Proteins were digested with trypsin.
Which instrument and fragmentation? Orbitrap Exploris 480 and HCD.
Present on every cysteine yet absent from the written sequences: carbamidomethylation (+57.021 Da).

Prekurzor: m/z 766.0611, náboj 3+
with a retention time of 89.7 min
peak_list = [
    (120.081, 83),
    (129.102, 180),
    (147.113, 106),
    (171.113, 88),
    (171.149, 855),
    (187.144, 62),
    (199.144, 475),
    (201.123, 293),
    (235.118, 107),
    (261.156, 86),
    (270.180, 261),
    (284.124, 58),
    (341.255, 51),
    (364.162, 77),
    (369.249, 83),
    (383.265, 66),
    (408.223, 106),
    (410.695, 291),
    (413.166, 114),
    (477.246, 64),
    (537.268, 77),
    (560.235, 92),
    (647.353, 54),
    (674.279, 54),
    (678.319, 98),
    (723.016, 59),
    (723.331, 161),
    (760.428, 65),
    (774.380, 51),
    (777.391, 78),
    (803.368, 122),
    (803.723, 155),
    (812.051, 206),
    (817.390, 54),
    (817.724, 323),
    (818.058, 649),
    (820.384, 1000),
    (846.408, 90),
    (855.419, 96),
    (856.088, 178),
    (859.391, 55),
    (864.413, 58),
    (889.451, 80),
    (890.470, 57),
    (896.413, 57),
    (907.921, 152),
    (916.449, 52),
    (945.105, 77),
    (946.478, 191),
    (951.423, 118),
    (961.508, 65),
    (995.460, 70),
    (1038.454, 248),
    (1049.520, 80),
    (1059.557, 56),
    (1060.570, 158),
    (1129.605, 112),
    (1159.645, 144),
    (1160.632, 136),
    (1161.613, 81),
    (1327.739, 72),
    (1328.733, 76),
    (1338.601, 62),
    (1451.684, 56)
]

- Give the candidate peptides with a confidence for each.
  * VVAVLPHELSNVSMPGEEFNK: 99%

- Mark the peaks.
  120.081 is immonium F, 129.102 is y(1)-H2O, 147.113 is y(1), 171.113 is VA internal, 171.149 is a(2), 199.144 is b(2), 201.123 is LS internal, 235.118 is PH internal, 261.156 is y(2), 270.180 is b(3), 284.124 is PGE internal, 341.255 is a(4), 364.162 is PHE internal, 369.249 is b(4), 383.265 is VAVL internal, 408.223 is y(3), 410.695 is y(7)++, 413.166 is PGEE internal, 477.246 is LPHE internal, 537.268 is y(4), 560.235 is PGEEF internal, 674.279 is PGEEFN internal, 678.319 is PHELSN internal, 723.331 is y(6), 820.384 is y(7), 859.391 is y(15)++, 907.921 is y(16)++, 951.423 is y(8), 1038.454 is y(9), 1049.520 is y(19)++, 1159.645 is b(11), 1327.739 is b(13)-H2O, 1328.733 is b(13)-H2O iso1, 1338.601 is y(12), 1451.684 is y(13)

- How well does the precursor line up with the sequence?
  m/z (calc) = 766.0596; error = +2.0 ppm.